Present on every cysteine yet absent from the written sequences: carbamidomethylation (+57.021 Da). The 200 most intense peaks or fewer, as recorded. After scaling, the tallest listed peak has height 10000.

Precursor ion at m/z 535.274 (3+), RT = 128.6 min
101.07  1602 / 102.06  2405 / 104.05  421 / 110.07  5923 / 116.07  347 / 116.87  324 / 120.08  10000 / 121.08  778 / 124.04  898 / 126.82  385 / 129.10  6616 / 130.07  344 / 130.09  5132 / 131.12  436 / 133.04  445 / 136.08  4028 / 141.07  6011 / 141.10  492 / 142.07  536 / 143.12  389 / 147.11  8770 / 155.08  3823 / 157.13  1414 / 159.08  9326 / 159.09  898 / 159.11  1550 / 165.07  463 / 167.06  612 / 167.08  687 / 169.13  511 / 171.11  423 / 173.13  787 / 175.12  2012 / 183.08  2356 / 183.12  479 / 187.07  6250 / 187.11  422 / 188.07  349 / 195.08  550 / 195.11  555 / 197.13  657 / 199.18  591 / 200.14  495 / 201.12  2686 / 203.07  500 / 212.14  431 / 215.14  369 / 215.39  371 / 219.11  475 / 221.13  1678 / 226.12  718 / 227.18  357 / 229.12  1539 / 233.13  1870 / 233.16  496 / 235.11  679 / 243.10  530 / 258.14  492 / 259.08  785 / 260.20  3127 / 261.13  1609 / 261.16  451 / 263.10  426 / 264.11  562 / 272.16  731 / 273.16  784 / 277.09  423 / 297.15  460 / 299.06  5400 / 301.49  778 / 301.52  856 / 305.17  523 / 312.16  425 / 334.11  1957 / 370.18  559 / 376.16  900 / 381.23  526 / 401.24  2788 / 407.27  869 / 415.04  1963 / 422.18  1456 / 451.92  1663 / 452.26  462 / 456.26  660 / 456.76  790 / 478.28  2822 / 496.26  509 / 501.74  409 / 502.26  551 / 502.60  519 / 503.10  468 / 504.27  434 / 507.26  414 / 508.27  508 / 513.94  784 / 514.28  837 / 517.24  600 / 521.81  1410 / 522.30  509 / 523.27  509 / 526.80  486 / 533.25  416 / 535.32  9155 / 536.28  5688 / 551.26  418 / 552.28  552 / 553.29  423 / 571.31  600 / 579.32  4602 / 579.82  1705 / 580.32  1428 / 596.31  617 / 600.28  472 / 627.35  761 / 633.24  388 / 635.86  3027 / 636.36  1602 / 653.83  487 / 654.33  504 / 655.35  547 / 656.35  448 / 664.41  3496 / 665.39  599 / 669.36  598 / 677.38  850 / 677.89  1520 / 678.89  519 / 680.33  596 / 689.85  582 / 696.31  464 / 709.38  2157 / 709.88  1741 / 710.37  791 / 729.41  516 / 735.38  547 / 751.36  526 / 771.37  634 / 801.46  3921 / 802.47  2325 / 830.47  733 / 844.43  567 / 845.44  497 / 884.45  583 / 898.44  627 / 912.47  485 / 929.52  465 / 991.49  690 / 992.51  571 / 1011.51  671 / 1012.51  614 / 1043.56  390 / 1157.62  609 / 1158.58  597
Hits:
1. GEM[+15.9949]LDLQHGSLFLK | very high
Modifications: oxidation on M3
Formula: C71H114N18O22S
Calculated monoisotopic mass: 1602.8076 Da
Share of listed intensity explained: 52%
Bond coverage: 10 of 13
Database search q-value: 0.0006
Measured neutral mass: 1602.800 Da
Order not fixed by the main ion series: G1-E2, G9-L11
Peak assignments:
mz,ion
101.07,imm Q
102.06,imm E
104.05,imm M
110.07,imm H
120.08,imm F
121.08,imm F 13C
129.10,y1-H2O
130.09,y1-NH3
147.11,y1
159.08,a2
173.13,int SL-CO
183.12,int SL-H2O
187.07,b2
188.07,b2 13C
201.12,int SL
229.12,int LD
233.13,int M[+15.9949]L-CO
258.14,int GSL
260.20,y2
261.13,int M[+15.9949]L
261.16,int LF
334.11,b3
376.16,int M[+15.9949]LD
401.24,y7++
407.27,y3
456.26,y8-H2O++
456.76,y8-NH3++
513.94,p-CH4SO+++
514.28,p-CH4SO+++ 13C
521.81,y9++
522.30,y9++ 13C
579.32,y10++
579.82,y10++ 13C
580.32,y10++ 13C2
627.35,y11-NH3++
635.86,y11++
636.36,y11++ 13C
664.41,y6
677.38,y12-CH4SO++
709.38,y12++
709.88,y12++ 13C
801.46,y7
802.47,y7 13C
929.52,y8

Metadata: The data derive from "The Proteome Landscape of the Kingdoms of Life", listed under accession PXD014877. Conditions of this sample: organism: Gallus gallus; fraction: high-pH fraction 7. Enzymatic digestion was performed using trypsin. Acquisition: HCD on Q Exactive.